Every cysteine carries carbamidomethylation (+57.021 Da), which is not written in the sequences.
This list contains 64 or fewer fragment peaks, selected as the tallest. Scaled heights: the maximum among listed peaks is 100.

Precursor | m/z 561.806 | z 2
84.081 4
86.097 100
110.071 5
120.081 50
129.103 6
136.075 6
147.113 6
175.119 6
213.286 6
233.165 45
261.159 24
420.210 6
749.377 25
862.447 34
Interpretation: IFLTDLSGEK
Confidence: fairly confident, 90%
Could also be: none in contention
Elemental formula: C51H83N11O17
Explained intensity: 93%
Bonds covered: 4 of 9
Precursor neutral mass: 1121.597 Da
Residues whose order the peaks leave open: I1-F2, T4-L6, S7-E9
Ions assigned: 84.081 is imm. K-NH3 | 86.097 is imm. L/I | 120.081 is imm. F | 129.103 is y1-H2O | 147.113 is y1 | 233.165 is a2 | 261.159 is b2 | 420.210 is y4 | 749.377 is y7 | 862.447 is y8

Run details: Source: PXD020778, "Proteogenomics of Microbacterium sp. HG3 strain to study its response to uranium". Sample species: Microbacterium sp. The protease here was trypsin. The mass spectrometer was Q Exactive HF.